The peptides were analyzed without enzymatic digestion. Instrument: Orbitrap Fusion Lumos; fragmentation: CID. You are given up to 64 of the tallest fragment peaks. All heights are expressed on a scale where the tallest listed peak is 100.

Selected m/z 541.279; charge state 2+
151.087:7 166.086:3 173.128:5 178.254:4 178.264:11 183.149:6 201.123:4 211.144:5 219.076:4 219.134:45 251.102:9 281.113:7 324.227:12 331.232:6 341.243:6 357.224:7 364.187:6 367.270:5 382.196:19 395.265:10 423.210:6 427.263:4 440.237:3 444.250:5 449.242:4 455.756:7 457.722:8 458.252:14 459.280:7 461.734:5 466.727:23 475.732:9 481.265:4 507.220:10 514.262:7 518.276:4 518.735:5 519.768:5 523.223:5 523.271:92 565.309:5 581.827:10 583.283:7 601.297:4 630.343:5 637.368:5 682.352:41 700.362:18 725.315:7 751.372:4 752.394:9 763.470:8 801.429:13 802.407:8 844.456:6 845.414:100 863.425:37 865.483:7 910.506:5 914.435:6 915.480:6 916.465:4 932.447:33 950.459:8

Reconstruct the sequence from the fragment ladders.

The neutral mass of the precursor (m/z 541.279, 2+) is 1080.543 Da.

The y series is read from the C-terminus and starts from water plus a proton (19.018):
y2 219.134: +200.116 = a gap that could be L/I + S, or T + V
y3 382.196: +163.062 = Y
y4 481.265: +99.069 = V
y5 637.368: +156.103 = R
y6 752.394: +115.026 = D
y7 865.483: +113.089 = L/I
From the end of the y ladder to the whole peptide (MH+): 216.07 = a gap that could be D + T, or E + S

b-ion series, N-terminus onward, starting at 1.007 (a proton):
b ion 601.297: +600.290 = an unresolved gap
b ion 700.362: +99.065 = V
b ion 863.425: +163.063 = Y
b ion 950.459: +87.034 = S
Last b ion to whole peptide (MH+, less water): 113.08 = L/I

That gives (216.07 Da)LDRVYSL; these steps do not settle the rest. Each L may be isoleucine.

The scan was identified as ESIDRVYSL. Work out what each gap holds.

216.07 Da is ES, whose residues add up to 216.075.
Its calculated mass is 1080.545 Da, and the precursor gives 1080.543.

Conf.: 99%
Marked peaks: 201.123 (y2-H2O) | 219.134 (y2) | 251.102 (internal-YS) | 364.187 (y3-H2O) | 382.196 (y3) | 423.210 (b7-H2O 2+) | 466.727 (b8-H2O 2+) | 475.732 (b8 2+) | 481.265 (y4) | 583.283 (b5-H2O) | 601.297 (b5) | 637.368 (y5) | 682.352 (b6-H2O) | 700.362 (b6) | 752.394 (y6) | 845.414 (b7-H2O) | 863.425 (b7) | 865.483 (y7) | 932.447 (b8-H2O) | 950.459 (b8)